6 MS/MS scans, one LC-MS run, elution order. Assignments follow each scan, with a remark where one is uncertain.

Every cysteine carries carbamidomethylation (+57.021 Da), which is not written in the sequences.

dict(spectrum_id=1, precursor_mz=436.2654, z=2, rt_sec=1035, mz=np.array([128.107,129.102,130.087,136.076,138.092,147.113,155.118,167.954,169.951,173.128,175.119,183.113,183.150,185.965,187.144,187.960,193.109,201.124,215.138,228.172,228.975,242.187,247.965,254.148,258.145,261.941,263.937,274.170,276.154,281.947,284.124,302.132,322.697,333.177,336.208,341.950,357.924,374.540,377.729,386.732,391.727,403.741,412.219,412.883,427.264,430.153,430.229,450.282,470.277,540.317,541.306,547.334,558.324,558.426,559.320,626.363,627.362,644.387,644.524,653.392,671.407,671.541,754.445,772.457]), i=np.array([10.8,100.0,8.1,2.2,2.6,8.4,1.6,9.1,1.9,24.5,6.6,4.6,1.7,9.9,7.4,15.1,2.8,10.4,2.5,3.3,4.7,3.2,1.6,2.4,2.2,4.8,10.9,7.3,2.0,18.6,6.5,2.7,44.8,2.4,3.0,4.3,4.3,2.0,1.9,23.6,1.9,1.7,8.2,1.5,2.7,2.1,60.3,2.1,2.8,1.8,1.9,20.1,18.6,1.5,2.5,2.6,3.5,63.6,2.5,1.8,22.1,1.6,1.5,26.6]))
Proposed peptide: VTLKPGEK 0.99
Intensity explained: 53% | Bond coverage: 7 of 7 | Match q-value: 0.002 | Neutral mass: 870.516 Da
Peak assignments: 129.102 = y1-H2O, 130.087 = y1-NH3, 147.113 = y1, 173.128 = a2, 183.113 = b2-H2O, 201.124 = b2, 258.145 = y2-H2O, 276.154 = y2, 284.124 = internal PGE, 333.177 = y3, 336.208 = y6++, 377.729 = y7-H2O++, 386.732 = y7++, 412.219 = y4-H2O, 427.264 = parent-H2O++, 430.229 = y4, 540.317 = y5-H2O, 558.324 = y5, 653.392 = y6-H2O, 671.407 = y6, 754.445 = y7-H2O, 772.457 = y7

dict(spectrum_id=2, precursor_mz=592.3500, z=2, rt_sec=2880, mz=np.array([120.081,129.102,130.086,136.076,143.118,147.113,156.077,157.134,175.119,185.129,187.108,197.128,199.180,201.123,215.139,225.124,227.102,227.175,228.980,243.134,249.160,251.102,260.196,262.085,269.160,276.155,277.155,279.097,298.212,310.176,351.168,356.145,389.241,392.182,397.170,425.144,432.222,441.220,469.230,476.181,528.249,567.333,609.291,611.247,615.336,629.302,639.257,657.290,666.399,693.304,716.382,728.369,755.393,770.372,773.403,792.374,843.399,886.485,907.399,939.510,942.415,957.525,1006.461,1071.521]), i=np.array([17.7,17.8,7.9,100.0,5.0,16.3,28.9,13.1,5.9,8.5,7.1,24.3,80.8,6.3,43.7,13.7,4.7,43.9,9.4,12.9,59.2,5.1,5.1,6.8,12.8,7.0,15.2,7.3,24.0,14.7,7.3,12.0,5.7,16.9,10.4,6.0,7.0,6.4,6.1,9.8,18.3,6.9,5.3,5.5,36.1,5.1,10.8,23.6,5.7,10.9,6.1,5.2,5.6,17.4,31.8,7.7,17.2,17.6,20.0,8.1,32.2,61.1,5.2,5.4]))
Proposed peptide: IIALGTPEELK 0.99
Intensity explained: 36% | Bond coverage: 8 of 10 | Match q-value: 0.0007 | Neutral mass: 1182.685 Da
Peak assignments: 129.102 = y1-H2O, 130.086 = y1-NH3, 147.113 = y1, 199.180 = a2, 227.175 = b2, 260.196 = y2, 298.212 = b3, 356.145 = internal PEE, 389.241 = y3, 469.230 = internal PEEL, 615.336 = y5, 716.382 = y6, 755.393 = y7-H2O, 773.403 = y7, 886.485 = y8, 939.510 = y9-H2O, 957.525 = y9

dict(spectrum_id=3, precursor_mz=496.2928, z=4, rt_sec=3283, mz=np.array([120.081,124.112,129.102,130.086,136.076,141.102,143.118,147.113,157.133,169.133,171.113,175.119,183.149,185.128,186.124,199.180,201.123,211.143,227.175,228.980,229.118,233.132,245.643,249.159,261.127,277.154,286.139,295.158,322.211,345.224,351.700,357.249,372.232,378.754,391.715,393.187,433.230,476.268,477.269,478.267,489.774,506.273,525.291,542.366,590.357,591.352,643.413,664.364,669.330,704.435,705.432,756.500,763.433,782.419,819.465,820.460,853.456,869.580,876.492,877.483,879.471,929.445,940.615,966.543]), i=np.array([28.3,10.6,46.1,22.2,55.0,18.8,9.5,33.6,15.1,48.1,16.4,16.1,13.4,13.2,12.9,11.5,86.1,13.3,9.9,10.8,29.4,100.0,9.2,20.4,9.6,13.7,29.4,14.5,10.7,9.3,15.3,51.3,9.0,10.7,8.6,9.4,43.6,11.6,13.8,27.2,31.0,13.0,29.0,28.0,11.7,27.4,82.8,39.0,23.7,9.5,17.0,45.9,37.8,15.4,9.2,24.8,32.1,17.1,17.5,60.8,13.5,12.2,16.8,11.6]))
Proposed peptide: M(ox)IPSHAIYLALLTGKPIK 0.99
Intensity explained: 37% | Bond coverage: 8 of 17 | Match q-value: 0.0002 | Neutral mass: 1981.142 Da
Peak assignments: 129.102 = y1-H2O, 130.086 = y1-NH3, 136.076 = immonium Y, 147.113 = y1, 233.132 = a2, 261.127 = b2, 322.211 = y6++, 357.249 = y3, 378.754 = y7++, 393.187 = internal PSHA, 506.273 = internal PSHAI, 542.366 = y5, 643.413 = y6, 669.330 = internal PSHAIY, 756.500 = y7, 869.580 = y8, 940.615 = y9

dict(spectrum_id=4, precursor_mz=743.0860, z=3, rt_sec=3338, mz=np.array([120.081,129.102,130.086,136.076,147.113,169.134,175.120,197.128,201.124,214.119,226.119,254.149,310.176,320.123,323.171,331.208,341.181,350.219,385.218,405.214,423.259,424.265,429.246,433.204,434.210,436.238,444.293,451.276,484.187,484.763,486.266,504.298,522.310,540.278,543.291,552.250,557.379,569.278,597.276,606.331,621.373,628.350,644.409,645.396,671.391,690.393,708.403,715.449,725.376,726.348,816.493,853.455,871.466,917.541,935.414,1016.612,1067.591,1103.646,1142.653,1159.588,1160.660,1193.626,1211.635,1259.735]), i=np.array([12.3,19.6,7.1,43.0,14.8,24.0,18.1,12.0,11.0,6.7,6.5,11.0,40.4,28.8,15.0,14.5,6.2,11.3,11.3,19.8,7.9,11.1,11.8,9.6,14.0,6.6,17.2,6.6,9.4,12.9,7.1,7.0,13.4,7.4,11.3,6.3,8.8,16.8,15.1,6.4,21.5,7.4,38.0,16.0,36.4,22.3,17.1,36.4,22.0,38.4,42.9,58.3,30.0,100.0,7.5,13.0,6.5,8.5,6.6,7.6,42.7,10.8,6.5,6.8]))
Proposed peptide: VIHTAVSYPVGSITTASIVGVR 0.98
Intensity explained: 35% | Bond coverage: 11 of 21 | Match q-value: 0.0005 | Neutral mass: 2226.236 Da
Peak assignments: 136.076 = immonium Y, 175.120 = y1, 254.149 = internal PVG, 331.208 = y3, 341.181 = internal PVGS, 350.219 = b3, 436.238 = b8++, 484.763 = b9++, 504.298 = b5-H2O, 522.310 = b5, 606.331 = b12++, 621.373 = b6, 690.393 = b7-H2O, 708.403 = b7, 853.455 = b8-H2O, 871.466 = b8, 1016.612 = y10, 1067.591 = b10, 1103.646 = y11, 1142.653 = y12-H2O, 1160.660 = y12, 1193.626 = b12-H2O, 1211.635 = b12, 1259.735 = y13

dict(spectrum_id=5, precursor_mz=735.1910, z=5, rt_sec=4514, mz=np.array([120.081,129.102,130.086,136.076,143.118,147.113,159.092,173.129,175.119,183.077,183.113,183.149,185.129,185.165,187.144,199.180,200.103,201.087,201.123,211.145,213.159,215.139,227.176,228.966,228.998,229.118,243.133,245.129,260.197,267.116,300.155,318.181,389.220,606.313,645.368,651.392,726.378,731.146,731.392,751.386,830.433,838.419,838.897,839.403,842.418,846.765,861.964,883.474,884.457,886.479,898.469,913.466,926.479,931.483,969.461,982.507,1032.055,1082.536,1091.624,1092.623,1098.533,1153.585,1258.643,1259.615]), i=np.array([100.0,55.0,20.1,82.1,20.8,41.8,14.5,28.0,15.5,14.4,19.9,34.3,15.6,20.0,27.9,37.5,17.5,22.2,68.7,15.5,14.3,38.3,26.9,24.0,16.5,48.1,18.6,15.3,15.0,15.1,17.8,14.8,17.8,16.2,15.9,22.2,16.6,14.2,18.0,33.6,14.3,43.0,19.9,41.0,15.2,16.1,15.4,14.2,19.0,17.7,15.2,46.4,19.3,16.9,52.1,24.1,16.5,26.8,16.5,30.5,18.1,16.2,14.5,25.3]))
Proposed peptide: LDIDQLRLEDLDAVVLTHAHLDHSGMIPFLFK 0.60
Neutral mass: 3670.919 Da
Peak assignments: 120.081 = immonium F, 129.102 = y1-H2O, 130.086 = y1-NH3, 147.113 = y1, 201.123 = a2, 229.118 = b2, 300.155 = internal LDA, 606.313 = b10++, 651.392 = y5, 926.479 = b25+++, 982.507 = y17++, 1032.055 = y18++

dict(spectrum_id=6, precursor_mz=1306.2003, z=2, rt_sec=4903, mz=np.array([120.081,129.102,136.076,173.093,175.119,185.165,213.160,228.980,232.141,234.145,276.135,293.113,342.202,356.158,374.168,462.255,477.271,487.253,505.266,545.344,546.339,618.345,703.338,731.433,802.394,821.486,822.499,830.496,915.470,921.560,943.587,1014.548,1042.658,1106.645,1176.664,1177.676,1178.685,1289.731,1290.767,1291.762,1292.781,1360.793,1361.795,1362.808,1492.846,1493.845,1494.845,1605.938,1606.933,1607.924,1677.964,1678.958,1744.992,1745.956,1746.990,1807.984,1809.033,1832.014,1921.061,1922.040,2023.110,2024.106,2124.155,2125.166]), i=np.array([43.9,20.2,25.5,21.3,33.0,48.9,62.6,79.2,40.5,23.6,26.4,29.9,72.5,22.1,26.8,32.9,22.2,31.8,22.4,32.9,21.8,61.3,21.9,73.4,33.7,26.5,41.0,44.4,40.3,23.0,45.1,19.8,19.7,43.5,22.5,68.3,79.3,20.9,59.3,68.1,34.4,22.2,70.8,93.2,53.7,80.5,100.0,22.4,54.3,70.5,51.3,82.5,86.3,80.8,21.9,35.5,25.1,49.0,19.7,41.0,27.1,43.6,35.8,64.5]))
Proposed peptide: LVEYFQSPDFTELVLVLGVDLSK 0.99
Intensity explained: 28% | Bond coverage: 12 of 22 | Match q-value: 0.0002 | Neutral mass: 2610.386 Da
Peak assignments: 120.081 = immonium F, 129.102 = y1-H2O, 136.076 = immonium Y, 185.165 = a2, 213.160 = b2, 234.145 = y2, 342.202 = b3, 462.255 = y4, 477.271 = a4, 487.253 = b4-H2O, 505.266 = b4, 618.345 = y6, 731.433 = y7, 830.496 = y8, 943.587 = y9, 1042.658 = y10, 1744.992 = y16, 1832.014 = y17

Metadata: Conditions of this sample: organism: Metallosphaera javensis and Candidatus Micrarchaeota ARM-1; material: whole cells; treatment: co-culture with symbiont ARM-1. The digesting enzyme was trypsin. Measured on Orbitrap Exploris 480 (HCD).